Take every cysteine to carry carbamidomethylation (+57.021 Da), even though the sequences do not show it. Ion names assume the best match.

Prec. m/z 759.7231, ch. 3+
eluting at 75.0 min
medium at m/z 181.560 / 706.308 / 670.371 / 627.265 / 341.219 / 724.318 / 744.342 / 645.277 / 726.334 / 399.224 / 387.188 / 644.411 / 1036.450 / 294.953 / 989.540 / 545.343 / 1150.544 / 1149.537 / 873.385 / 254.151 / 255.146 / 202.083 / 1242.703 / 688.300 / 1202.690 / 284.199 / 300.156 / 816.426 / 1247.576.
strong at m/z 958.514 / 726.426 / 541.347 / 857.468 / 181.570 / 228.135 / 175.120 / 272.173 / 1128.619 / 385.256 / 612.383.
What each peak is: 175.120 y1; 228.135 int(AGV); 255.146 y2-NH3; 272.173 y2; 284.199 int(LK(ac)); 300.156 int(EK(ac)); 341.219 int(AGVL); 385.256 y3; 387.188 int(SEK(ac)); 399.224 int(EK(ac)V); 541.347 y5; 612.383 y6; 627.265 b5-H2O; 645.277 b5; 726.334 b6-H2O; 726.426 y7; 744.342 b6; 857.468 y8; 873.385 b7; 958.514 y9; 1036.450 b8; 1128.619 y10; 1149.537 b9; 1150.544 b9 isotope
Assignment: EESEK(ac)VEYLK(ac)TMNAGVLPR (prob. 85%); else other (prob. 15%)
Mods: acetylation on K5 and acetylation on K10; Molecular formula: C99H161N25O34S; Calculated mass: 2276.1358 Da; Bond coverage: 13 of 18; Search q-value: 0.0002; Protein's organism: Saccharomyces cerevisiae; Neutral mass: 2276.147 Da; Residues whose order the peaks leave open: E1-K5, G15-V16

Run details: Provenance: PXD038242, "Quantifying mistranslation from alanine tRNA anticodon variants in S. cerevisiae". Derived from Saccharomyces cerevisiae. Sample conditions: material: cells; medium: medium lacking leucine and uracil. Digestion was done with trypsin. Instrument: Orbitrap Eclipse, HCD.